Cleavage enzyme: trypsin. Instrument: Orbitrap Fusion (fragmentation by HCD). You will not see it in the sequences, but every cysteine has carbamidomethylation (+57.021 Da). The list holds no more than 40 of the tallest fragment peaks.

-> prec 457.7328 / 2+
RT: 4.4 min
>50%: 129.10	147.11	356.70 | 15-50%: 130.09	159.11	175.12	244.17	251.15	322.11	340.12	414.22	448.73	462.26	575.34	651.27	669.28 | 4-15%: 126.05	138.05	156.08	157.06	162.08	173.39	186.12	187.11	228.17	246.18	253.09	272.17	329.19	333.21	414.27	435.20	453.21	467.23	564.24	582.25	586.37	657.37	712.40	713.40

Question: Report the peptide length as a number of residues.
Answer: Length: 8 residues.

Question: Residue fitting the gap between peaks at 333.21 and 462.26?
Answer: With a residue mass of 129.04, glutamate (E) matches the gap of 129.05.

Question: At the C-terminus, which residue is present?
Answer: Residue: lysine (K).

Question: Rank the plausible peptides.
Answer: SDHLESVK (99%)

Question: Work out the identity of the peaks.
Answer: y1 147.11, y2 246.18, y3 333.21, y4 462.26, y5 575.34, y6 712.40, y6^2 356.70, y7^2 414.22, b3 340.12, b4 453.21, b5 582.25, b6 669.28, y1-H2O 129.10, y1-NH3 130.09, y2-H2O 228.17, b3-H2O 322.11, b4-H2O 435.20, b5-H2O 564.24, b6-H2O 651.27, precursor-H2O^2 448.73, internal SV-CO 159.11, internal SV 187.11, internal HL 251.15, internal DH 253.09, internal HLES 467.23

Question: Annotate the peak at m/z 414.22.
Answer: At m/z 414.22: y7^2, corresponding to the last 7 residues (DHLESVK), charge 2+.

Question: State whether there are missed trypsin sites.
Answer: Zero.